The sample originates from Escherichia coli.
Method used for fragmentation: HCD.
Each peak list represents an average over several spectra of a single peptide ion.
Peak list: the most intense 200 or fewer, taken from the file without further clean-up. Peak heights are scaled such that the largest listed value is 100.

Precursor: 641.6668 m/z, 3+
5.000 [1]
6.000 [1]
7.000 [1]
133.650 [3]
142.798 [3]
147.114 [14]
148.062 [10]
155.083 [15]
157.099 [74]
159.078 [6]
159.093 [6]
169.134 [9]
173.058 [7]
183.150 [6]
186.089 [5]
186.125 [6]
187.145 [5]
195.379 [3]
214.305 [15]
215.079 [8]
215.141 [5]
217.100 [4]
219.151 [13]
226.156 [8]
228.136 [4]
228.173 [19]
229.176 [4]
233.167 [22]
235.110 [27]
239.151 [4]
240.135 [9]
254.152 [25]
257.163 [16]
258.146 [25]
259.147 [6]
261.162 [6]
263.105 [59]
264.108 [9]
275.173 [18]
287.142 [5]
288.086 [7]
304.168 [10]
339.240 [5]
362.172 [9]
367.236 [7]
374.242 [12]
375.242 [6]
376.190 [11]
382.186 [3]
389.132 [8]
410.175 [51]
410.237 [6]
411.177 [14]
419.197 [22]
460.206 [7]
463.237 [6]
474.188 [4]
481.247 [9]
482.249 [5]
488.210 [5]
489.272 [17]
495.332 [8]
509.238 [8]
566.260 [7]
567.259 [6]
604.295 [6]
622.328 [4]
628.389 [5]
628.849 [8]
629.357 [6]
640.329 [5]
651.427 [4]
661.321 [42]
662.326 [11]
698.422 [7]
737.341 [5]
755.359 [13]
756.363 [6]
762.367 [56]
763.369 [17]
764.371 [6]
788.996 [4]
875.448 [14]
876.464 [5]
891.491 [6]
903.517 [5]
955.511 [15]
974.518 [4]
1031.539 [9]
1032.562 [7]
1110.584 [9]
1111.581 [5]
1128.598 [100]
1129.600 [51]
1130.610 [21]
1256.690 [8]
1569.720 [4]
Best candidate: IFDF(+44.99)VKPGVITGDDVQK (confident)
PTMs: nitration on F4
Calculated mass: 1921.9785 Da
Explained intensity: 48%
Bonds covered: 14 of 16
Protein: Fructose-bisphosphate aldolase class 2 (fbaA, P0AB71)
Residues: 4-20
Species: Escherichia coli
Peaks accounted for:
  1128.598 y11
  762.367 y7
  1129.600 y11 isotope
  661.321 y6
  258.146 y2-NH3
  254.152 int. PGV
  233.167 a2
  1130.610 y11 2nd isotope
  275.173 y2
  763.369 y7 isotope
  489.272 y4
  257.163 y2-H2O
  875.448 y8
  147.114 y1
  374.242 y3
  376.190 b3
  662.326 y6 isotope
  1110.584 y11-H2O
  1031.539 y10
  389.132 int. TGDD
  628.849 y12 2+
  1256.690 y12
  288.086 int. GDD
  367.236 int. PGVI
  261.162 b2
  764.371 y7 2nd isotope
  604.295 y5
  629.357 y12 2+ isotope
  375.242 y3 isotope
  259.147 y2-NH3 isotope
  876.464 y8 isotope
  1111.581 y11-H2O isotope
  974.518 y9